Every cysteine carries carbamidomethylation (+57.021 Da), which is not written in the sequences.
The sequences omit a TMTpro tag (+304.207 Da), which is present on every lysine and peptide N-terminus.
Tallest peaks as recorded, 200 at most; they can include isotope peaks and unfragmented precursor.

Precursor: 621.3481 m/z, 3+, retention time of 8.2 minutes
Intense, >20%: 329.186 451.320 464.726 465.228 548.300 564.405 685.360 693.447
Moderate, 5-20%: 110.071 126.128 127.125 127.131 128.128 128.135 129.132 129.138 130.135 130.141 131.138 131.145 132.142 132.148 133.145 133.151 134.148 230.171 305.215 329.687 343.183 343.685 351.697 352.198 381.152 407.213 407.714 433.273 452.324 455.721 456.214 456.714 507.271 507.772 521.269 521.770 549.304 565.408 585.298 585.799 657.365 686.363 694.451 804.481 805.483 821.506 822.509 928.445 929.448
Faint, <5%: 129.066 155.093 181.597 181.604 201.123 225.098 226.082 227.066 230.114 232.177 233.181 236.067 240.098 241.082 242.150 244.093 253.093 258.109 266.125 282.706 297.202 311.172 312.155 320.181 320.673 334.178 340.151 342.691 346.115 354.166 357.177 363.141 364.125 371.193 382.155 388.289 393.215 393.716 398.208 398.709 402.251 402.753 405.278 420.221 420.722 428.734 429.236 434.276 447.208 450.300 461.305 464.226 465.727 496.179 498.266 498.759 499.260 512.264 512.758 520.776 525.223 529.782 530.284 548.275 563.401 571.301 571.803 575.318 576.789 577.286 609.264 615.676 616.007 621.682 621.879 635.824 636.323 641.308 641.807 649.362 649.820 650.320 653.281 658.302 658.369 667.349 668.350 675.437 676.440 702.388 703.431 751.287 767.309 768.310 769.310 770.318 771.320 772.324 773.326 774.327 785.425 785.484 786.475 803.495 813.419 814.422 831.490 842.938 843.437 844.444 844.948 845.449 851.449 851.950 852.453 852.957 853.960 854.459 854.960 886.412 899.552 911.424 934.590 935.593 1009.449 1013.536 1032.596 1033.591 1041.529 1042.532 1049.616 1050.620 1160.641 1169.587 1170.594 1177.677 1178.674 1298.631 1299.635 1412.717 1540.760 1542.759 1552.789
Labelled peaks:
y1 451.320
y2 564.405
y2^2 282.706
y3 693.447
y4 821.506
y5 934.590
y6 1049.616
y7 1177.677
b1 433.273
b2 548.300
b3 685.360
b3^2 343.183
b4 813.419
b4^2 407.213
b5 928.445
b5^2 464.726
b6 1041.529
b6^2 521.269
b7 1169.587
b7^2 585.298
b8 1298.631
b8^2 649.820
y3-18 675.437
y4-18 803.495
y4-17 804.481
y4-18^2 402.251
y6-17 1032.596
y7-17 1160.641
y8-17^2 649.362
b3-18 667.349
b3-18^2 334.178
b4-18^2 398.208
b5-17 911.424
b5-18^2 455.721
b5-17^2 456.214
b6-18^2 512.264
b6-17^2 512.758
b7-17^2 576.789
b8-17^2 641.308
a1 405.278
a3 657.365
a4 785.425
a6 1013.536
prec-17^3 615.676
int. DH-28 225.098
int. QE-28 230.114
int. QE-18 240.098
int. IQ 242.150
int. QD 244.093
int. DH 253.093
int. QE 258.109
int. HQ 266.125
int. QDI 357.177
int. IQE 371.193
int. DHQ 381.152
int. DHQD 496.179
immonium H 110.071
whole tag 305.215
reporter 126.128
reporter 127.125
reporter 127.131
reporter 128.128
reporter 128.135
reporter 129.132
reporter 129.138
reporter 130.135
reporter 130.141
reporter 131.138
reporter 131.145
reporter 132.142
reporter 132.148
reporter 133.145
reporter 133.151
reporter 134.148
b3^2+i 343.685
int. DHQ+i 382.155
b4-18^2+i 398.709
y4-18^2+i 402.753
b4^2+i 407.714
b1+i 434.276
y1+i 452.324
b5-17^2+i 456.714
b5^2+i 465.228
b5^2+2i 465.727
b6^2+i 521.770
b2+i 549.304
y2+i 565.408
b7^2+i 585.799
prec-17^3+i 616.007
b8-17^2+i 641.807
b8^2+i 650.320
a3+i 658.369
b3-18+i 668.350
y3-18+i 676.440
b3+i 686.363
y3+i 694.451
y4-17+i 805.483
b4+i 814.422
y4+i 822.509
b5+i 929.448
y5+i 935.593
b6+i 1042.532
y6+i 1050.620
b7+i 1170.594
y7+i 1178.674
b8+i 1299.635
Proposed peptide: QDHQDIQELK
ID confidence: very strong
Next best: none close
Calculated mass: 1861.0191 Da | Precursor error: +1.8 ppm | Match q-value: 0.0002 | From protein: Folylpolyglutamate synthase, mitochondrial (Fpgs, P48760) | Location: 320-329 | Organism: Mus musculus | Neutral mass: 1861.022 Da | Stretches of unproven order: none

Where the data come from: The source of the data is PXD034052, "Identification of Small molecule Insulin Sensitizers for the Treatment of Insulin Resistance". Sample from Mus musculus. Sample conditions: multiplex: pooled TMTpro-16plex channels of mixed experimental conditions. Proteins were cut into peptides with trypsin. Fragmentation by HCD; spectra measured on Orbitrap Eclipse.